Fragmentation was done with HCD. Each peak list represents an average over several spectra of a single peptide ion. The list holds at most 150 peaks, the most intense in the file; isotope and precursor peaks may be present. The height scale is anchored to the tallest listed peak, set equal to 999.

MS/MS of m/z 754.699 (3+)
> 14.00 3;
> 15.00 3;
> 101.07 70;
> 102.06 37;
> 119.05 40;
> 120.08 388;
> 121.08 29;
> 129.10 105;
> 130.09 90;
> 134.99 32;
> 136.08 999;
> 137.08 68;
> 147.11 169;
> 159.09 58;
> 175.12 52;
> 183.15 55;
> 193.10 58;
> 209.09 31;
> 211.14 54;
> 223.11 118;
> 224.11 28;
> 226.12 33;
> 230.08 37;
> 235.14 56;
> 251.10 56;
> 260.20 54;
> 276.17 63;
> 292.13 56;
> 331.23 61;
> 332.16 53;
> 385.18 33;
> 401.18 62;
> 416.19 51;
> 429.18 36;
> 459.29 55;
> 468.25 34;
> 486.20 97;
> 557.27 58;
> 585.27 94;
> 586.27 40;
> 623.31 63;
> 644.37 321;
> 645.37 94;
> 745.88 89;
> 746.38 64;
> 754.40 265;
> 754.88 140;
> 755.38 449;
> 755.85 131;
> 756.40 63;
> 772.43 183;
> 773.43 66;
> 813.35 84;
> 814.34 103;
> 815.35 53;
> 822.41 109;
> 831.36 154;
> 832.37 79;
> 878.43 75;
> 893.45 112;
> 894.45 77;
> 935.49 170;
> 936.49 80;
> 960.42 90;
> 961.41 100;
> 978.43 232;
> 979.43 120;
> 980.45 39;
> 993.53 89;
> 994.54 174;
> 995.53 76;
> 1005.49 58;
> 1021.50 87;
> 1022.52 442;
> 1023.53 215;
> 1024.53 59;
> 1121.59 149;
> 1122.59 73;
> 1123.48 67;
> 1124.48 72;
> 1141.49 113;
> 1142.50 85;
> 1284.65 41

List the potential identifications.
QPGYGVNDFYVSYQGQQALK (0.99)

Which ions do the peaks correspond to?
136.08 (imm(Y)) | 1022.52 (y9) | 120.08 (imm(F)) | 644.37 (y6) | 978.43 (b9) | 1023.53 (y9 isotope) | 772.43 (y7) | 935.49 (y8) | 147.11 (y1) | 831.36 (b8) | 1121.59 (y10) | 979.43 (b9 isotope) | 223.11 (internal SY-28) | 1141.49 (b10) | 129.10 (y1-18) | 814.34 (b8-17) | 961.41 (b9-17) | 486.20 (b5-17) | 585.27 (b6-17) | 645.37 (y6 isotope) | 130.09 (y1-17) | 960.42 (b9-18) | 1142.50 (b10 isotope) | 813.35 (b8-18) | 936.49 (y8 isotope) | 832.37 (b8 isotope) | 1122.59 (y10 isotope) | 1124.48 (b10-17) | 101.07 (a1) | 137.08 (imm(Y) isotope) | 1123.48 (b10-18) | 773.43 (y7 isotope) | 331.23 (y3) | 1024.53 (y9 2nd isotope) | 1005.49 (y9-17) | 292.13 (internal YQ) | 251.10 (internal SY) | 459.29 (y4) | 260.20 (y2) | 815.35 (b8-17 isotope) | 1284.65 (y11) | 586.27 (b6-17 isotope) | 980.45 (b9 2nd isotope) | 230.08 (internal ND) | 429.18 (b4-17) | 468.25 (y8^2) | 385.18 (internal GQQA) | 226.12 (b2) | 209.09 (b2-17) | 121.08 (imm(F) isotope)

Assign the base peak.
Assignment for m/z 136.08: imm(Y), i.e. the immonium ion of tyrosine.

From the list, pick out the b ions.
b2, b8, b9 and b10.

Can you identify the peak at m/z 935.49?
m/z 935.49 is due to y8, that is, the last 8 residues (YQGQQALK), charge 1+.

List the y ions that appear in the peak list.
y1, y2, y3, y4, y6, y7, y8, y9, y10 and y11.